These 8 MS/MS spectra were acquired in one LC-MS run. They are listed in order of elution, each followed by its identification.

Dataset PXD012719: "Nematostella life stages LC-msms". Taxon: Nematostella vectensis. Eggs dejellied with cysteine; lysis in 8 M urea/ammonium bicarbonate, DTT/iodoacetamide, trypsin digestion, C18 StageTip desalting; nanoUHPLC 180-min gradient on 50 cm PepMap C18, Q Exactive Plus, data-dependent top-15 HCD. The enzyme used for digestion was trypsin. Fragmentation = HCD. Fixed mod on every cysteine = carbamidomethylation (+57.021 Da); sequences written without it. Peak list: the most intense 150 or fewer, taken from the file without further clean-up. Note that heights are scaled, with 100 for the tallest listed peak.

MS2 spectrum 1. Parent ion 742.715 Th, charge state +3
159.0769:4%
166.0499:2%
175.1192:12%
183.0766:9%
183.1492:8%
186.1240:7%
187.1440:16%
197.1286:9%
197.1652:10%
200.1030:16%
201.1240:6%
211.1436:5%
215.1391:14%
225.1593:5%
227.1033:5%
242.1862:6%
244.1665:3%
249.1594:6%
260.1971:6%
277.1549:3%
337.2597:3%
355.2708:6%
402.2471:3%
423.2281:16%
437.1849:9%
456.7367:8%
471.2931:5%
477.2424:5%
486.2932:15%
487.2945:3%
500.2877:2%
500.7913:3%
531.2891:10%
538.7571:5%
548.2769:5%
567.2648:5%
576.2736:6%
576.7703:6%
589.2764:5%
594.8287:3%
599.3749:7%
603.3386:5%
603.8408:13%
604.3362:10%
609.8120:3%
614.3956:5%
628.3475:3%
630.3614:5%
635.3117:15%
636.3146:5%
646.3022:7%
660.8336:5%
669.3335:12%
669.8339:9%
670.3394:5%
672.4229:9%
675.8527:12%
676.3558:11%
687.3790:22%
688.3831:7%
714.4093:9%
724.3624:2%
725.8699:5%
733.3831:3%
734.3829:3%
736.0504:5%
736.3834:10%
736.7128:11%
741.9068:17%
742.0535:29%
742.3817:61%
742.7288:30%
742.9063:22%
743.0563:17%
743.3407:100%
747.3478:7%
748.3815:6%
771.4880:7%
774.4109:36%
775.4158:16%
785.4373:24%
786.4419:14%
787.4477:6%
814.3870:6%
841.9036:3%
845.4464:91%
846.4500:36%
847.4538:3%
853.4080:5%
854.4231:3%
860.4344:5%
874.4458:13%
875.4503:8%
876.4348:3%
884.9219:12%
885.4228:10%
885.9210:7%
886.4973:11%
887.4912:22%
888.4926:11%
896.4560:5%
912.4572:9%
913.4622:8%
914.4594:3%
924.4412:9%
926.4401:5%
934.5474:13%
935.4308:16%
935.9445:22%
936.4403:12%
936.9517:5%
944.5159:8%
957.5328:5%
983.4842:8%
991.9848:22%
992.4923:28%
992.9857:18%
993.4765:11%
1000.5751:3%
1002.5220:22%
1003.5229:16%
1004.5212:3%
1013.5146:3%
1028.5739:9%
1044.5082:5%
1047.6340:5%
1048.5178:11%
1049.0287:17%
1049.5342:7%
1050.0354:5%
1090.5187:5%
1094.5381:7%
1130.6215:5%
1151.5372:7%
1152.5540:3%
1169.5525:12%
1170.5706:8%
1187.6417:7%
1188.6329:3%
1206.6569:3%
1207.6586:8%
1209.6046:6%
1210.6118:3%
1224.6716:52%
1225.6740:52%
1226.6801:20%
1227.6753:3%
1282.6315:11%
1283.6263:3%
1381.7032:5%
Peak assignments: y1+ +R (175.1192); y5+ (477.2424); y6+ +A (548.2769); y7+ +S (635.3117); y9+ +PL (845.4464); y9++ (423.2281); y10+ +V (944.5159); y15++ (687.3790); y21++ (1013.5146); b2+ +VT (201.1240); b8+ (853.4080); b9+ +A (924.4412); b12+ +STG (1169.5525); b13+ +L (1282.6315); b14+ +V (1381.7032); y16-NH3++ (736.3834); b12-H2O+ (1151.5372); b12-H2O++ (576.2736); b12-H2O++ 13C (576.7703); y7+ 13C (636.3146); y9+ 13C (846.4500); y9+ 13C2 (847.4538); b13+ 13C (1283.6263)
Potential peptides:
1) VTHATLDDASTGLVPLSASGGTR, probability 0.99
Mods: none | Molecular formula: C93H156N28O35 | Theoretical neutral mass: 2225.1288 Da | Bond coverage: 10 of 22 | Protein match: RAVE complex protein Rav1 C-terminal domain-containing protein (NEMVEDRAFT_v1g205527, A7S1Y0) | Taxon: Nematostella vectensis | Order not fixed by the main ion series: V1-T2, H3-D8, S10-G12, P15-L16, S19-T22

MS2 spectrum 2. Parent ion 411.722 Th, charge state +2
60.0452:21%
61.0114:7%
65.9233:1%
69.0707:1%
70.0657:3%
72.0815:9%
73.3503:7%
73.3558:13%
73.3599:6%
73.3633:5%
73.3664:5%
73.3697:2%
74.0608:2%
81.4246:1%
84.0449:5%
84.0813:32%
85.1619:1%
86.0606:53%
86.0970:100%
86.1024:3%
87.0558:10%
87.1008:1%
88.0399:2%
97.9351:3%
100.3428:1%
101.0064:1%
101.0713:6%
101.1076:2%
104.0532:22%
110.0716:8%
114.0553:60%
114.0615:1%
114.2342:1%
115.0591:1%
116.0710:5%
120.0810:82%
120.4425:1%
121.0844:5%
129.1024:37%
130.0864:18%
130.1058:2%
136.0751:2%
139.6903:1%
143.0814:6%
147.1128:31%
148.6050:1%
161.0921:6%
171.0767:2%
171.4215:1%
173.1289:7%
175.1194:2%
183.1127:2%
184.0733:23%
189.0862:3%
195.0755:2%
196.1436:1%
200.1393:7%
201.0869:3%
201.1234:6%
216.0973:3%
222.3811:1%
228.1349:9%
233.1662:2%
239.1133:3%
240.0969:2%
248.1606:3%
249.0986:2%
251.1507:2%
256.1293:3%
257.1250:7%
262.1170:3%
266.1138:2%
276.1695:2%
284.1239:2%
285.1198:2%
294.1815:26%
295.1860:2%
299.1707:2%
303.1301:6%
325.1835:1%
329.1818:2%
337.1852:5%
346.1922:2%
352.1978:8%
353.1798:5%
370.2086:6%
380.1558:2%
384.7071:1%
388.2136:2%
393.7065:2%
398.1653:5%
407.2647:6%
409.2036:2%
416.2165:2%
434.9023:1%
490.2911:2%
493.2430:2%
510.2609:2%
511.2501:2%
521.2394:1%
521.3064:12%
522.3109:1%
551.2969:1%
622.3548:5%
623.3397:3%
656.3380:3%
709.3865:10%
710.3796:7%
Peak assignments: y1+ +K (147.1128); y2+ +F (294.1815); y3+ +L (407.2647); y4+ +N (521.3064); y5+ +T (622.3548); y6+ +S (709.3865); b1+ +[Acetyl]-A (114.0553); b2+ +S (201.0869); y1-H2O+ (129.1024); y1-NH3+ (130.0864); y2-H2O+ (276.1695); y6-H2O++ (346.1922); b3-H2O+ (284.1239); b4-H2O+ (398.1653); b5-H2O+ (511.2501); a1+ (86.0606); internal-ST-CO (161.0921); internal-ST-H2O (171.0767); internal-ST (189.0862); internal-NL-CO (200.1393); internal-TN (216.0973); internal-NL (228.1349); internal-STN-H2O (285.1198); internal-STN (303.1301); internal-TNL (329.1818); internal-STNL (416.2165); immonium S (60.0452); immonium T (74.0608); immonium K-NH3 (84.0813); immonium L/I (86.0970); immonium N (87.0558); immonium K (101.1076); immonium F (120.0810); immonium L/I 13C (87.1008); b1+ 13C (115.0591); immonium F 13C (121.0844); y1-H2O+ 13C (130.1058); y2+ 13C (295.1860); y4+ 13C (522.3109)
Potential peptides:
1) [Acetyl]-ASTNLFK, probability 0.99
Mods: acetylation on the N-terminus | Molecular formula: C37H59N9O12 | Theoretical neutral mass: 821.4283 Da | Bond coverage: 6 of 6 | Protein match: Aspartate aminotransferase (NEMVEDRAFT_v1g246662, A7SPW2) | Taxon: Nematostella vectensis | Order not fixed by the main ion series: none

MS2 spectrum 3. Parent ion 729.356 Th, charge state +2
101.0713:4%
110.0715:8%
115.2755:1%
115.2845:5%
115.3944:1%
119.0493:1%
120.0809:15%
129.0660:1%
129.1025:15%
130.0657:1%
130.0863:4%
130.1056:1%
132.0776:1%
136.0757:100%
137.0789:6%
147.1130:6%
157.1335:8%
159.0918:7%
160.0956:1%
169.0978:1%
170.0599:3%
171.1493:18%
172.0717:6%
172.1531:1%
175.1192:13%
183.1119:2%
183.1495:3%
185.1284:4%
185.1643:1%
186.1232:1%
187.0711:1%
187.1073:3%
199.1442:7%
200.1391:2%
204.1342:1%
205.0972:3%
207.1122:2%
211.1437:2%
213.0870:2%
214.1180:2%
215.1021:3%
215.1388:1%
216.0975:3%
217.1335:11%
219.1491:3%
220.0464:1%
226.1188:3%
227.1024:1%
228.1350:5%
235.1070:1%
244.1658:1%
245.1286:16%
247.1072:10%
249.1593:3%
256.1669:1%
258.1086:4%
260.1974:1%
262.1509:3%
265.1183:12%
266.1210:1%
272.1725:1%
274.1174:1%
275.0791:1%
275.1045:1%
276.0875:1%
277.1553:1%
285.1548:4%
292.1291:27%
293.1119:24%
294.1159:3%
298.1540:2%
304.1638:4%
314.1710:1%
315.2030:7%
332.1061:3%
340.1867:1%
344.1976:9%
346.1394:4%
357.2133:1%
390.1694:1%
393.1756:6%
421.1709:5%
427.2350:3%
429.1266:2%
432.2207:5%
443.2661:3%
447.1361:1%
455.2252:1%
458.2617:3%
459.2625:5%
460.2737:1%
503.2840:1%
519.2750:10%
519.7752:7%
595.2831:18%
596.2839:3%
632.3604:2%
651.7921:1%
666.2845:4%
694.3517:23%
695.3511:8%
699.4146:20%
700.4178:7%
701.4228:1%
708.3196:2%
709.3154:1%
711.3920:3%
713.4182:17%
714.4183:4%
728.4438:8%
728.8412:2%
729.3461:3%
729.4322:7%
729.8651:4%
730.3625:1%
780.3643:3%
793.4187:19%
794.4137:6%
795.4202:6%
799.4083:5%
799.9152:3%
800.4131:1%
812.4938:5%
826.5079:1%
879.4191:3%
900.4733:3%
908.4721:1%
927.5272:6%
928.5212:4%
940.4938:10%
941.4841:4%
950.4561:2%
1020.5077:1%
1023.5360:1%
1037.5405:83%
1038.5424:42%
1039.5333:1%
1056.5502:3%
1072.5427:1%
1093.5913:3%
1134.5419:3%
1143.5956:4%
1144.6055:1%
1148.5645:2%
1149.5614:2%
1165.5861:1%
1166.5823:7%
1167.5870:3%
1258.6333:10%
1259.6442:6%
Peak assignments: y1+ +R (175.1192); y2+ +E (304.1638); y3+ +Q (432.2207); y4+ +Y (595.2831); y5+ +V (694.3517); y6+ +V (793.4187); y7+ +F (940.4938); y8+ +P (1037.5405); y8++ (519.2750); y9+ +E (1166.5823); b2+ +GA (129.0660); b3+ +Y (292.1291); b4+ +E (421.1709); y8-NH3+ (1020.5077); y9-H2O+ (1148.5645); b3-H2O+ (274.1174); a2+ (101.0713); a4+ (393.1756); internal-VV-CO (171.1493); internal-VV (199.1442); internal-AY-CO (207.1122); internal-PF-CO (217.1335); internal-EP (227.1024); internal-AY (235.1070); internal-PF (245.1286); internal-QE (258.1086); internal-YE-CO (265.1183); internal-YE-H2O (275.1045); internal-YE (293.1119); internal-PFV (344.1976); internal-PFVV (443.2661); immonium F (120.0809); immonium Y (136.0757); immonium Y 13C (137.0789); internal-VV-CO 13C (172.1531); internal-YE-CO 13C (266.1210); internal-YE 13C (294.1159); y8++ 13C (519.7752); y4+ 13C (596.2839); y5+ 13C (695.3511); y8+ 13C (1038.5424); y9-H2O+ 13C (1149.5614); y9+ 13C (1167.5870)
Potential peptides:
1) GAYEPFVVYQER, probability 0.99
Mods: none | Molecular formula: C68H96N16O20 | Theoretical neutral mass: 1456.6987 Da | Bond coverage: 10 of 11 | Protein match: Talin (NEMVEDRAFT_v1g159935, A7RL15) | Taxon: Nematostella vectensis | Order not fixed by the main ion series: G1-A2

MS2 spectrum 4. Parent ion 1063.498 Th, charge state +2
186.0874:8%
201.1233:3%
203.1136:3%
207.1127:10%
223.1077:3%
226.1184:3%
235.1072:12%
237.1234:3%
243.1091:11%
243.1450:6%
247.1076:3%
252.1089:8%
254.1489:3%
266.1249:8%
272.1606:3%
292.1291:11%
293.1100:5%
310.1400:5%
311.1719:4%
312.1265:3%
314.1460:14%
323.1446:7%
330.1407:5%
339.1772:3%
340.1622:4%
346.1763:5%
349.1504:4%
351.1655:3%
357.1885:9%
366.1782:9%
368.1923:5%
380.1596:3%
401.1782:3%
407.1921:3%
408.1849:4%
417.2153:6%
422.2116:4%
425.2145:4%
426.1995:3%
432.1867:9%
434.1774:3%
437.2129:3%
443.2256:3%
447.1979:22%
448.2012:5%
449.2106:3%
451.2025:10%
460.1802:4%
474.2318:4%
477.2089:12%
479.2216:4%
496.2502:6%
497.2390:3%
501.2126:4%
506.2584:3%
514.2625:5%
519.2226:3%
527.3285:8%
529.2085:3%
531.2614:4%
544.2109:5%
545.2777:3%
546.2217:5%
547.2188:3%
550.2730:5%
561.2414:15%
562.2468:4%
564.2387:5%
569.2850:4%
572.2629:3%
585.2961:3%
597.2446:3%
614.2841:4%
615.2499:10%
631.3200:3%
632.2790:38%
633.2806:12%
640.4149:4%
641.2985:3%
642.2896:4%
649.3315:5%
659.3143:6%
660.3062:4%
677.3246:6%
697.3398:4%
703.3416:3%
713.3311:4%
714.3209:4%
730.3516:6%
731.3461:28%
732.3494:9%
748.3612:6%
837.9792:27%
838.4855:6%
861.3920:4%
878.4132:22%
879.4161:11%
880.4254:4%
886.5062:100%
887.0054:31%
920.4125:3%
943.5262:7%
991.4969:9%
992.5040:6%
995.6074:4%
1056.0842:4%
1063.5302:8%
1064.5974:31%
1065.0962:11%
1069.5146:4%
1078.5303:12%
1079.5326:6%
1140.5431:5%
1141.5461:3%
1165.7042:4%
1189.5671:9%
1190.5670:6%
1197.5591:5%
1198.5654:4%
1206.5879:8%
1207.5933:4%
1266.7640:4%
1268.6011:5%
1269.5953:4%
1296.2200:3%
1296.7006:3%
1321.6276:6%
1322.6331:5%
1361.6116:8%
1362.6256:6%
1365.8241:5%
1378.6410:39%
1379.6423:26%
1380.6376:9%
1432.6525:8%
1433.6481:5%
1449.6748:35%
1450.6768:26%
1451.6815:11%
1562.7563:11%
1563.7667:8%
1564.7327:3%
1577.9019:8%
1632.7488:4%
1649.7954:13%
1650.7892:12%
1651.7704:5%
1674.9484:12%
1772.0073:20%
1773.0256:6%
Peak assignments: y2+ +QY (310.1400); y3+ +H (447.1979); y4+ +N (561.2414); y5+ +A (632.2790); y6+ +V (731.3461); y7+ +F (878.4132); y8+ +L (991.4969); y9+ +S (1078.5303); y10+ +Q (1206.5879); y11+ +D (1321.6276); y12+ +G (1378.6410); y13+ +A (1449.6748); y14+ +L (1562.7563); y15+ +S (1649.7954); b2+ +YA (235.1072); b3+ +G (292.1291); b4+ +G (349.1504); b5+ +Q (477.2089); b6+ +S (564.2387); b7+ +L (677.3246); b8+ +A (748.3612); b10+ +GD (920.4125); y2-NH3+ (293.1100); y4-NH3+ (544.2109); y5-NH3+ (615.2499); y6-NH3+ (714.3209); y7-NH3+ (861.3920); y10-NH3+ (1189.5671); y12-NH3+ (1361.6116); y13-NH3+ (1432.6525); b5-NH3+ (460.1802); b7-H2O+ (659.3143); b8-H2O+ (730.3516); a2+ (207.1127); a5+ (449.2106); a7+ (649.3315); internal-GQ (186.0874); internal-SL (201.1233); internal-GGQ (243.1091); internal-NH (252.1089); internal-SLA-H2O (254.1489); internal-HQ (266.1249); internal-SLA (272.1606); internal-AGGQ (314.1460); internal-ANH (323.1446); internal-GGQS (330.1407); internal-VANH (422.2116); internal-ANHQ (451.2025); y3+ 13C (448.2012); y4+ 13C (562.2468); y5+ 13C (633.2806); y6+ 13C (732.3494); y7+ 13C (879.4161); y7+ 13C2 (880.4254); y8+ 13C (992.5040); y9+ 13C (1079.5326); y10-NH3+ 13C (1190.5670); y10+ 13C (1207.5933); y11+ 13C (1322.6331); y12-NH3+ 13C (1362.6256); y12+ 13C (1379.6423); y12+ 13C2 (1380.6376); y13-NH3+ 13C (1433.6481); y13+ 13C (1450.6768); y13+ 13C2 (1451.6815); y14+ 13C (1563.7667); y15+ 13C (1650.7892)
Potential peptides:
1) YAGGQSLAGDQSLFVANHQY, probability 0.99
Mods: none | Molecular formula: C94H136N26O31 | Theoretical neutral mass: 2124.9865 Da | Bond coverage: 17 of 19 | Order not fixed by the main ion series: Y1-A2, Q19-Y20

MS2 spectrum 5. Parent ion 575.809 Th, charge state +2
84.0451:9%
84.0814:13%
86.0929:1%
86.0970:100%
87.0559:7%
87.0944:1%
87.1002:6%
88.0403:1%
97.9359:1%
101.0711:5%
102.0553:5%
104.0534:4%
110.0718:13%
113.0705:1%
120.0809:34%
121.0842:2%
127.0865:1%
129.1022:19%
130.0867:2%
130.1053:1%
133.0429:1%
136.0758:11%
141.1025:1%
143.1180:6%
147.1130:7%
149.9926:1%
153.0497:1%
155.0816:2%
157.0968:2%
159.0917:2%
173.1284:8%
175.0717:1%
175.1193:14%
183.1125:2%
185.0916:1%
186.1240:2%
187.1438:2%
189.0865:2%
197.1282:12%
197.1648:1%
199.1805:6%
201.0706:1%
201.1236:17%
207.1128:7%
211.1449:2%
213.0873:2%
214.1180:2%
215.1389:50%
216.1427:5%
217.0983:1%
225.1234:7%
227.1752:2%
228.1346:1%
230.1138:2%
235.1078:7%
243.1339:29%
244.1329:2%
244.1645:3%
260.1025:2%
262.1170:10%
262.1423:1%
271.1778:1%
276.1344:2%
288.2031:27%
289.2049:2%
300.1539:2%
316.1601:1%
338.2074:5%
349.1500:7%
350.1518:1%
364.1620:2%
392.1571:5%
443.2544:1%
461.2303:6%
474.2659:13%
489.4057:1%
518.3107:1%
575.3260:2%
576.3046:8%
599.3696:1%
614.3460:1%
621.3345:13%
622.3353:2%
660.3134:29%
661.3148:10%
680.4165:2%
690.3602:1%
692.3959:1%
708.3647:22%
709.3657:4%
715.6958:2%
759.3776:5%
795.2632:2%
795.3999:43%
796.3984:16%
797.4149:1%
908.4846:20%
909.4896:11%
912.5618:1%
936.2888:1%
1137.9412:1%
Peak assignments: y1+ +R (175.1193); y2+ +L (288.2031); y4+ +GE (474.2659); y5+ +F (621.3345); y6+ +S (708.3647); y7+ +S (795.3999); y8+ +L (908.4846); b2+ +EL (243.1339); b4+ +LS (443.2544); y2-NH3+ (271.1778); y6-H2O+ (690.3602); b2-H2O+ (225.1234); b3-H2O+ (338.2074); a1+ (102.0553); a2+ (215.1389); internal-LS-CO (173.1284); internal-SS (175.0717); internal-LS-H2O (183.1125); internal-LL-CO (199.1805); internal-LS (201.1236); internal-SF-CO (207.1128); internal-SF-H2O (217.0983); internal-LL (227.1752); internal-SF (235.1078); internal-GEL (300.1539); immonium E-H2O (84.0451); immonium L/I (86.0970); immonium F (120.0809); immonium L/I 13C (87.1002); immonium F 13C (121.0842); a2+ 13C (216.1427); y2+ 13C (289.2049); y5+ 13C (622.3353); y6+ 13C (709.3657); y7+ 13C (796.3984); y8+ 13C (909.4896)
Potential peptides:
1) ELLSSFGELR, probability 0.99
Mods: none | Molecular formula: C51H83N13O17 | Theoretical neutral mass: 1149.6030 Da | Bond coverage: 7 of 9 | Protein match: Splicing factor U2AF subunit (NEMVEDRAFT_v1g228171, A7RJT7) | Taxon: Nematostella vectensis | Order not fixed by the main ion series: E1-L2, G7-E8

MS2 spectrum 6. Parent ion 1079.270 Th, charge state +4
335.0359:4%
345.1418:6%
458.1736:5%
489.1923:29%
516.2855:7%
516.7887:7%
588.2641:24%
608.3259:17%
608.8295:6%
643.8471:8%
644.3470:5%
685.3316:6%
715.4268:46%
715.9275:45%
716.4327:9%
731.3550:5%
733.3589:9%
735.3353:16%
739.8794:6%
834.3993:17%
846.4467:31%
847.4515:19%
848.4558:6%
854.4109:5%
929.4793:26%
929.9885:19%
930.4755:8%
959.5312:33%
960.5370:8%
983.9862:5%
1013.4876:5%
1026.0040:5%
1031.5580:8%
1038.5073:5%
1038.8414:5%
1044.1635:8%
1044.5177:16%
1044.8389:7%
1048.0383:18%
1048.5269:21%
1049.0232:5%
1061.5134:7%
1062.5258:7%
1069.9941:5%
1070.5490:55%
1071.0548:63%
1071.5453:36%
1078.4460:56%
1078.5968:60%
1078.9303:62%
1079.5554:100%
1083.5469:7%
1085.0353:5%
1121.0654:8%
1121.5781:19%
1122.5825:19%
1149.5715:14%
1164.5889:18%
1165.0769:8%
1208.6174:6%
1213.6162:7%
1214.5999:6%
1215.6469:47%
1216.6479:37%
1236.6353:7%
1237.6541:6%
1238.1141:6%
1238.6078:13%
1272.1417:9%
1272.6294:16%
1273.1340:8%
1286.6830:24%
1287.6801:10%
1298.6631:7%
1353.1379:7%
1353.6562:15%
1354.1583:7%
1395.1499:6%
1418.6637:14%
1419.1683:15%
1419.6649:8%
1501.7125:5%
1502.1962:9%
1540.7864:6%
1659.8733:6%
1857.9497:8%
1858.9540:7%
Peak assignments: y9+ (1031.5580); y9++ (516.2855); y11+ +PS (1215.6469); y11++ (608.3259); y12+ +A (1286.6830); y12++ (643.8471); y18+ (1857.9497); y18++ (929.4793); y21++ +PGQ (1070.5490); y22++ +T (1121.0654); y23++ +S (1164.5889); y24++ +F (1238.1141); y26++ +DD (1353.1379); y27++ +M (1418.6637); y39++++ (1038.5073); b7+ (733.3589); b8+ +I (846.4467); b9+ +I (959.5312); b11+ +YN (1236.6353); b13++ +NQ (739.8794); b13-NH3++ (731.3550); y9++ 13C (516.7887); y11++ 13C (608.8295); y12++ 13C (644.3470); b8+ 13C (847.4515); b8+ 13C2 (848.4558); y18++ 13C (929.9885); b9+ 13C (960.5370); y21++ 13C (1071.0548); y11+ 13C (1216.6479); y24++ 13C (1238.6078); y12+ 13C (1287.6801); y27++ 13C (1419.1683); y27++ 13C2 (1419.6649); y18+ 13C (1858.9540)
Potential peptides:
1) YRSPATGIIYNNQMDDFSTPGQPNGFGVAPSPSNYIRPGK, probability 0.90
Mods: none | Molecular formula: C191H285N53O60S | Theoretical neutral mass: 4313.0600 Da | Bond coverage: 15 of 39 | Order not fixed by the main ion series: R2-G7, Y10-N11, N12-Q13, P20-Q22, P23-V28, P30-S31, P32-K40

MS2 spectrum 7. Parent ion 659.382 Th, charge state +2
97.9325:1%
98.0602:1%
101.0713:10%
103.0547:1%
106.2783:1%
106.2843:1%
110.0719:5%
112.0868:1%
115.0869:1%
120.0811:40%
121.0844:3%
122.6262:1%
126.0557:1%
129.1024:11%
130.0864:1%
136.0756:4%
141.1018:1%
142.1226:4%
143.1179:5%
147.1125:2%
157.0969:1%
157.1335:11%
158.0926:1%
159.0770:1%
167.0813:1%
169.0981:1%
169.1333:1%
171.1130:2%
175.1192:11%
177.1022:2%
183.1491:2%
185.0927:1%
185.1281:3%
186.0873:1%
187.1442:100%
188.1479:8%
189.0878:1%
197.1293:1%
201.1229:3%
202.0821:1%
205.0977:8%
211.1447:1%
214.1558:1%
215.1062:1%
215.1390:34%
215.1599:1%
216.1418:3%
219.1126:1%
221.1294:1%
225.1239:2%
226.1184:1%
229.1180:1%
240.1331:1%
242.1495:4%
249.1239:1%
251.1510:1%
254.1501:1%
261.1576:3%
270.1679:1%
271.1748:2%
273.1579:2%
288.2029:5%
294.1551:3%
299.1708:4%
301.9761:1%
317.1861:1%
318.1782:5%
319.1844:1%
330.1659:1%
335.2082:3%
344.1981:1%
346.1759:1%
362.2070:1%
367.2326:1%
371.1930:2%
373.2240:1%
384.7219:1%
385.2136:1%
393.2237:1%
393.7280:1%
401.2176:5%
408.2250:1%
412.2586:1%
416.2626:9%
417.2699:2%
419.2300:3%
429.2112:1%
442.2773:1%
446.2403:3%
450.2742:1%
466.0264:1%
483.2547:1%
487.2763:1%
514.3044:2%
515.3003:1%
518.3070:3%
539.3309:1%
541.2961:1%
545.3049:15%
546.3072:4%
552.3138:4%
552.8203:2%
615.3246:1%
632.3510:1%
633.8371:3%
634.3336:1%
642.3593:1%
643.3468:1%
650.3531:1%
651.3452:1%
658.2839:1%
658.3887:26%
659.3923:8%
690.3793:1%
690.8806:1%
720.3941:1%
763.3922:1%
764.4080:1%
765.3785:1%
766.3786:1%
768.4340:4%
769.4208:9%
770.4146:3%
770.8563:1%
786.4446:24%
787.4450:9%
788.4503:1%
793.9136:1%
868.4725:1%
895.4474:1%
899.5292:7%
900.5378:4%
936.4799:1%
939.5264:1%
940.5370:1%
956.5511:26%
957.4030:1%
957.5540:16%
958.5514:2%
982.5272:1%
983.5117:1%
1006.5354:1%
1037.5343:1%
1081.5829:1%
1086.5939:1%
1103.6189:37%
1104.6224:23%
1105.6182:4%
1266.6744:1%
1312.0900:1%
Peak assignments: y1+ +R (175.1192); y2+ +L (288.2029); y3+ +Q (416.2626); y4+ +E (545.3049); y6+ +QL (786.4446); y7+ +L (899.5292); y8+ +G (956.5511); y9+ +F (1103.6189); y9++ (552.3138); b2+ +TI (215.1390); b3+ +F (362.2070); b4+ +G (419.2300); y1-NH3+ (158.0926); y2-NH3+ (271.1748); y6-H2O+ (768.4340); y6-NH3+ (769.4208); y6-H2O++ (384.7219); y6-NH3++ (385.2136); y8-NH3+ (939.5264); y9-NH3+ (1086.5939); b2-H2O+ (197.1293); b3-H2O+ (344.1981); b4-H2O+ (401.2176); b5-H2O+ (514.3044); b6-H2O+ (642.3593); b6-NH3+ (643.3468); a2+ (187.1442); internal-GL-CO (143.1179); internal-GL (171.1130); internal-FG-CO (177.1022); internal-FG (205.0977); internal-LQ-CO (214.1558); internal-LQ (242.1495); internal-IF (261.1576); internal-GLQ (299.1708); internal-QLE (371.1930); internal-GLQL (412.2586); internal-FGLQ (446.2403); immonium Q (101.0713); immonium R-NH3 (112.0868); immonium F (120.0811); immonium F 13C (121.0844); a2+ 13C (188.1479); b2+ 13C (216.1418); y3+ 13C (417.2699); y4+ 13C (546.3072); y9++ 13C (552.8203); y6+ 13C (787.4450); y6+ 13C2 (788.4503); y7+ 13C (900.5378); y8-NH3+ 13C (940.5370); y8+ 13C (957.5540); y8+ 13C2 (958.5514); y9+ 13C (1104.6224); y9+ 13C2 (1105.6182)
Potential peptides:
1) TIFGLQLEQLR, probability 0.99
Mods: none | Molecular formula: C60H100N16O17 | Theoretical neutral mass: 1316.7452 Da | Bond coverage: 8 of 10 | Protein match: Bifunctional purine biosynthesis protein ATIC (NEMVEDRAFT_v1g170139, A7SFU6) | Taxon: Nematostella vectensis | Order not fixed by the main ion series: T1-I2, Q6-L7

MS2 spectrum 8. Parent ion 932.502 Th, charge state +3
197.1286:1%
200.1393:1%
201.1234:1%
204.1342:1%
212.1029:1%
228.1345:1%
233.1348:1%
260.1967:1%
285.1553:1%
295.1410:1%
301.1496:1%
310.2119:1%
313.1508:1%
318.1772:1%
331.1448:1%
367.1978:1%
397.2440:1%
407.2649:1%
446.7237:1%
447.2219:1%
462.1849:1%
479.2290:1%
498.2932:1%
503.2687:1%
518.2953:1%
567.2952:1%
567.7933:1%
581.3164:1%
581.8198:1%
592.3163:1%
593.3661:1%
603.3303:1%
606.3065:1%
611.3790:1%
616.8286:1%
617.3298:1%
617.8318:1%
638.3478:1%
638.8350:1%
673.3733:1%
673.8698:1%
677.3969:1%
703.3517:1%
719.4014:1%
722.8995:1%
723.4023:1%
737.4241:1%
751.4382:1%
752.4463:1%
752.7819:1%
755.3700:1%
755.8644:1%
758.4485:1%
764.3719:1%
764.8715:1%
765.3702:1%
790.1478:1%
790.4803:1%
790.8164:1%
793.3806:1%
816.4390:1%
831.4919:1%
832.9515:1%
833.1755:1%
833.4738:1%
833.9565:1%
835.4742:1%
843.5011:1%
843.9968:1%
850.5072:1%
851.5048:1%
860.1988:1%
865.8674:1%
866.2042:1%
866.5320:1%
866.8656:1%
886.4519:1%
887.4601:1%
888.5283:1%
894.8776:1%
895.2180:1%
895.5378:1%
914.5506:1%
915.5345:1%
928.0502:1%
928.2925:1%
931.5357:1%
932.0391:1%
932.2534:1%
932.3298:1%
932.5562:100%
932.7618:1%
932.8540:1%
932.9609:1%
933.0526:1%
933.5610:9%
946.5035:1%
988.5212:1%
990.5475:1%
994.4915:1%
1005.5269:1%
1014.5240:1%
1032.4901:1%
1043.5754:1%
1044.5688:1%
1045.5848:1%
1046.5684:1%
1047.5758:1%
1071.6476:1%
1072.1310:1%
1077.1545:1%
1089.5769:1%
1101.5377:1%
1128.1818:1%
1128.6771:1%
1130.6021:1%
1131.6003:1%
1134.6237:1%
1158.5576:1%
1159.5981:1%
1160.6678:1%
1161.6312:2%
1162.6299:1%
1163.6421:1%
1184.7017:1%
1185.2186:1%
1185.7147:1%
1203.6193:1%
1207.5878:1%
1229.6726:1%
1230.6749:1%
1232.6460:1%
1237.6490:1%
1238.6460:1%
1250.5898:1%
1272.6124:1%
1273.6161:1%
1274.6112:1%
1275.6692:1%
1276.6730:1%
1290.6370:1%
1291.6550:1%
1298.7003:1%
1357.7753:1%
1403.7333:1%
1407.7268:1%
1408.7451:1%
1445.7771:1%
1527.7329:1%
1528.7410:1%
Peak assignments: y2+ +LK (260.1967); y3+ +F (407.2649); y3++ (204.1342); y6+ +GNV (677.3969); y8+ +SA (835.4742); y11+ +PTQ (1161.6312); y11++ (581.3164); y12+ +N (1275.6692); y12++ (638.3478); y14+ +GI (1445.7771); b2+ +VP (197.1286); b8+ (737.4241); b9+ +I (850.5072); b13+ (1237.6490); b15+ +IG (1407.7268); y9-NH3+ (946.5035); y10-H2O+ (1046.5684); b8-H2O+ (719.4014); internal-GIG (228.1345); internal-GIN (285.1553); internal-NPT-H2O (295.1410); internal-NPT (313.1508); internal-PPAT (367.1978); y11++ 13C (581.8198); b9+ 13C (851.5048); y10-H2O+ 13C (1047.5758); y11+ 13C (1162.6299); y11+ 13C2 (1163.6421); b13+ 13C (1238.6460); y12+ 13C (1276.6730)
Potential peptides:
1) VPPATSAIITNDGIGINPTQSAGNVFLK, probability 0.90
Mods: none | Molecular formula: C124H203N33O40 | Theoretical neutral mass: 2794.4865 Da | Bond coverage: 12 of 27 | Protein match: Ubiquitin-fold modifier 1 (NEMVEDRAFT_v1g87714, A7RN57) | Taxon: Nematostella vectensis | Order not fixed by the main ion series: V1-P2, P3-I8, T10-G13, P18-Q20, S21-A22, G23-V25, L27-K28